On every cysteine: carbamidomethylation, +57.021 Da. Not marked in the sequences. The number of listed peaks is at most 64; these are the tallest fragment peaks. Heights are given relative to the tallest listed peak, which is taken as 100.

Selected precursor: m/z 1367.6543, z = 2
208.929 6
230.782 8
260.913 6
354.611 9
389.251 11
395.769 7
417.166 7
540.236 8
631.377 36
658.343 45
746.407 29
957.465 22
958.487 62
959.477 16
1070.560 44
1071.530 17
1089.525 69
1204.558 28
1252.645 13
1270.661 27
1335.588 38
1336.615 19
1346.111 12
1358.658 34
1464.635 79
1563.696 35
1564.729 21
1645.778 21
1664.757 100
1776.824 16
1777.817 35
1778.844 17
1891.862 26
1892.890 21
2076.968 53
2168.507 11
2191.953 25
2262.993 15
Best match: KITEADGQNITVEMDMPDDIEITR (confidence 0.99)
Share of listed intensity explained: 84% | Bonds covered: 15 of 23 | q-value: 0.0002 | Protein: Electron transfer flavoprotein small subunit (ANACAC_01351, B0MCQ9) | Position in protein: 170-193 | Species: Anaerostipes caccae | Precursor neutral mass: 2733.294 Da | Stretches of unproven order: K1-E4, G7-Q8, P17-D18, I20-E21, I22-R24
Labelled peaks:
y3: 389.251
y5: 631.377
b6: 658.343
y6: 746.407
b9: 957.465
y8: 958.487
b10: 1070.560
y9-H2O: 1071.530
y9: 1089.525
y10: 1204.558
b12-H2O: 1252.645
b12: 1270.661
y11: 1335.588
precursor-H2O^2: 1358.658
y12: 1464.635
y13: 1563.696
b15: 1645.778
y14: 1664.757
b16: 1776.824
y15: 1777.817
y16: 1891.862
y18: 2076.968
y19: 2191.953
y20: 2262.993

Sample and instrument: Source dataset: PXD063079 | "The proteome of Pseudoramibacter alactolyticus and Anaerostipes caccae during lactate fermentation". The study covers Anaerostipes caccae and Pseudoramibacter alactolyticus. Conditions of this sample: material: cells; time: mid-exponential phase. Digestion enzyme: trypsin. Spectra were recorded on Q Exactive using HCD fragmentation.